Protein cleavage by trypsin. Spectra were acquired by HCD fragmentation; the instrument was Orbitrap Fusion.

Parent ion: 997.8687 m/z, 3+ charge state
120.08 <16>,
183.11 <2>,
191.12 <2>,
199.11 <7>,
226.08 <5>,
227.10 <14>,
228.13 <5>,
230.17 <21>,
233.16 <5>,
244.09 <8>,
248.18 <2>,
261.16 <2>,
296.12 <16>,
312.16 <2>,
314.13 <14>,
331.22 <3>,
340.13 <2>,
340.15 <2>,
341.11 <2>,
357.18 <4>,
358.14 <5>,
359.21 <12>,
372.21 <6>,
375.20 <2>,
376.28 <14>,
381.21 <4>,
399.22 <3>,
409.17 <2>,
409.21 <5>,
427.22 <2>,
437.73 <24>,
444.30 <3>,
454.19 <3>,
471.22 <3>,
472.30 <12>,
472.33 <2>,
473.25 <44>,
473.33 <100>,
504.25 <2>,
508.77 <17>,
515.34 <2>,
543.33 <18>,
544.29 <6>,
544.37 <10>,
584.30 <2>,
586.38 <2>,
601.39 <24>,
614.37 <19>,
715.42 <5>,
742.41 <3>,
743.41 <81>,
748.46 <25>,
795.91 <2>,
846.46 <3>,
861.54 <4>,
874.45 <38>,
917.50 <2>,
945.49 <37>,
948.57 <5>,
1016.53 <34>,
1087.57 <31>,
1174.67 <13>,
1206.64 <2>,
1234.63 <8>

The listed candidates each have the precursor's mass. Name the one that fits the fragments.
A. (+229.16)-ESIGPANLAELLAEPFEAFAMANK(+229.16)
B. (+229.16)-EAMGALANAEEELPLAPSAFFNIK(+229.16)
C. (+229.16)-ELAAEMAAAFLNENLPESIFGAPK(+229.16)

C, (+229.16)-ELAAEMAAAFLNENLPESIFGAPK(+229.16). A count of matched b and y ions gives 2 for A, 2 for B and 18 for C.

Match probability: 0.99
What each peak is: 376.28 = y1, 473.33 = y2, 544.37 = y3, 601.39 = y4, 748.46 = y5, 861.54 = y6, 948.57 = y7, 1174.67 = y9, 359.21 = b1, 472.30 = b2, 543.33 = b3, 614.37 = b4, 743.41 = b5, 874.45 = b6, 945.49 = b7, 1016.53 = b8, 1087.57 = b9, 1234.63 = b10, 331.22 = a1, 444.30 = a2, 515.34 = a3, 586.38 = a4, 715.42 = a5, 846.46 = a6, 917.50 = a7, 1206.64 = a10, 199.11 = int. PE-CO, 226.08 = int. NE-H2O, 227.10 = int. PE, 228.13 = int. LN, 233.16 = int. FL-CO, 244.09 = int. NE, 261.16 = int. FL, 296.12 = int. PES-H2O, 314.13 = int. PES, 340.13 = int. NEN-H2O, 357.18 = int. LNE, 358.14 = int. NEN, 375.20 = int. FLN, 427.22 = int. LPES, 471.22 = int. LNEN, 504.25 = int. FLNE, 120.08 = immonium F, 230.17 = whole tag